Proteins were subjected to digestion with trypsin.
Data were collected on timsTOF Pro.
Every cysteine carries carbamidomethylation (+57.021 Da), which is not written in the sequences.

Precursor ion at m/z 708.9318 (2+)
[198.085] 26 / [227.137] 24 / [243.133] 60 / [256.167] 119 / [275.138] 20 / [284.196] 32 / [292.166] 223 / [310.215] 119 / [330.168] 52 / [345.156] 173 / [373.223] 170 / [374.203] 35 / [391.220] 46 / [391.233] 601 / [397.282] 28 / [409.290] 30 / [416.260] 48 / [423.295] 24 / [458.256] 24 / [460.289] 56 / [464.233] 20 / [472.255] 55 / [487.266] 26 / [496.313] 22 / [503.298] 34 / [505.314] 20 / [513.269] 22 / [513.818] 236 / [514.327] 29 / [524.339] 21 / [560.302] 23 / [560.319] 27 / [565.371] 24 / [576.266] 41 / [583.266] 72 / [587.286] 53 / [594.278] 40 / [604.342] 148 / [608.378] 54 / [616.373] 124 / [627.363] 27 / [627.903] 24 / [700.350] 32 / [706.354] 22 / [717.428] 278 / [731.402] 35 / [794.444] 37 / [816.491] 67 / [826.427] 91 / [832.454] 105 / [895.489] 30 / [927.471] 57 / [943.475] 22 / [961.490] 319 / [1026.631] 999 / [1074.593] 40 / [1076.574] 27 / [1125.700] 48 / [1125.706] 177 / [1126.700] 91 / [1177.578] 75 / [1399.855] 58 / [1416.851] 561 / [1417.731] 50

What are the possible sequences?
YKVPLVITSLGAR
ID confidence: high, 99%
Other contenders: nothing close

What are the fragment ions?
y4 416.260, y5 503.298, y6 604.342, y7 717.428, y8 816.491, y10 1026.631, y10^2+ 513.818, y11 1125.700, b2 292.166, b3 391.233, b2-NH3 275.138, b3-H2O 373.223, b3-NH3 374.203, parent 1416.851, int. VPL 310.215, int. PLVI 423.295

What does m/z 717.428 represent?
mz=717.428; ion=y7; description=the last 7 residues (ITSLGAR), charge 1+